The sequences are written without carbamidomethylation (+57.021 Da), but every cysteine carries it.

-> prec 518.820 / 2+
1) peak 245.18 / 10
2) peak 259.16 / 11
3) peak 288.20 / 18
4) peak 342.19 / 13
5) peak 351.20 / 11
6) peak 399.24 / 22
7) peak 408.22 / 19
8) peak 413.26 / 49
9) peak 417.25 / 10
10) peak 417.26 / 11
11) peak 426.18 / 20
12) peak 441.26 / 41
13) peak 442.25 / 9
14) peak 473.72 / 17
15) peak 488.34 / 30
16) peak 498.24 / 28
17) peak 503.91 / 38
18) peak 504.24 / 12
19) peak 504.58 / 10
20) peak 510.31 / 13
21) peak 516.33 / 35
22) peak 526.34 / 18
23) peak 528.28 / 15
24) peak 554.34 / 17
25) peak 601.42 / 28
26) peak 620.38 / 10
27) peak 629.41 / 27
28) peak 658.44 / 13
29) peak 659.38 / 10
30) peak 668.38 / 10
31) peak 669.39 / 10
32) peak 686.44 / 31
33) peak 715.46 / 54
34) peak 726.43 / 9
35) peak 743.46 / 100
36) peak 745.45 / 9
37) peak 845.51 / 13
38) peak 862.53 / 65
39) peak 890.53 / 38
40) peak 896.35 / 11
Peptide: RFIVLGGFK (firm)
Mods: none | Calculated mass: 1035.6229 Da | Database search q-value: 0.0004 | Observed mass: 1035.625 Da | Order not shown by the fragments: R1-I3
Assigned peaks: 351.20 is y3, 408.22 is y4, 620.38 is y6, 417.26 is b3, 516.33 is b4, 629.41 is b5, 686.44 is b6, 743.46 is b7, 890.53 is b8, 726.43 is b7-NH3, 488.34 is a4, 601.42 is a5, 658.44 is a6, 715.46 is a7, 862.53 is a8, 510.31 is p-NH3 2+

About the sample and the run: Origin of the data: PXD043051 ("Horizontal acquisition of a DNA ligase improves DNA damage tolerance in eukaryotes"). The biological source of the sample is Adineta vaga. The sample was digested using trypsin. Data acquired on timsTOF Pro.